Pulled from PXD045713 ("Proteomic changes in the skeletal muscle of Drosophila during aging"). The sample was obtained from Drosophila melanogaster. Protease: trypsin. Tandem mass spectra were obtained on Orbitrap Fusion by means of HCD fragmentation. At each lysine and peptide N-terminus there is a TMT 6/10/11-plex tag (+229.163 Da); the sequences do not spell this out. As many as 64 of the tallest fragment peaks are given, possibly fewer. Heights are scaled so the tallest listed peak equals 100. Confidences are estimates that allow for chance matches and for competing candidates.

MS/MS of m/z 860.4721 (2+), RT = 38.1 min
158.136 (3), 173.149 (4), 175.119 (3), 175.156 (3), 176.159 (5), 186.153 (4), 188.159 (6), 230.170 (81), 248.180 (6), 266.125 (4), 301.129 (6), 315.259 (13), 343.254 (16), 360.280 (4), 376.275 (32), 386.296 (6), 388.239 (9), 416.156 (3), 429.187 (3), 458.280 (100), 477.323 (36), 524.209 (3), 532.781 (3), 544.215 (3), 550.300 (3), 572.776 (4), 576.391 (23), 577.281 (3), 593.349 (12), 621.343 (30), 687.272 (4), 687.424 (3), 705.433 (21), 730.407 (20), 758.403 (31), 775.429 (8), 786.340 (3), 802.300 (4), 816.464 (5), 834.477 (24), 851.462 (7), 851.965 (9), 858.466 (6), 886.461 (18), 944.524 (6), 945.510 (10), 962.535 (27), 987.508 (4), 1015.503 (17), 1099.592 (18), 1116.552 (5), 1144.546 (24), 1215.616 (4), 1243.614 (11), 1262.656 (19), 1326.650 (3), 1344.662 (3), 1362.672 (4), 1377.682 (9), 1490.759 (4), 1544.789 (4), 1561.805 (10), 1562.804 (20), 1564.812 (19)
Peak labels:
y1	376.275
y2	477.323
y3	576.391
y4	705.433
y5	834.477
y6	962.535
y7	1099.592
y7^2	550.300
y8	1262.656
y9	1377.682
b1	343.254
b2	458.280
b3	621.343
b4	758.403
b5	886.461
b6	1015.503
b7	1144.546
b7^2	572.776
b8	1243.614
b9	1344.662
y4-H2O	687.424
y5-H2O	816.464
y6-H2O	944.524
y6-NH3	945.510
b9-H2O	1326.650
a1	315.259
a3	593.349
a4	730.407
a5	858.466
a6	987.508
a7	1116.552
a8	1215.616
precursor-H2O^2	851.462
HQ internal	266.125
YH internal	301.129
DYH internal	416.156
YHQ internal	429.187
HQEE internal	524.209
DYHQ internal	544.215
intact tag	230.170
precursor-H2O^2 M+1	851.965
Best match: LDYHQEEVTK
Match probability: 0.99
Modified residues: only the fixed ones; Formula: C71[13C]8H124N16[15N]2O24; Calculated mass: 1718.9245 Da; Precursor error: +3.0 ppm; Backbone bonds with an ion: 9 of 9; Source protein: SD01637p (Paip1, Q7K581); Position in protein: 355-364; Measured neutral mass: 1718.930 Da; Residues the ladder does not order: none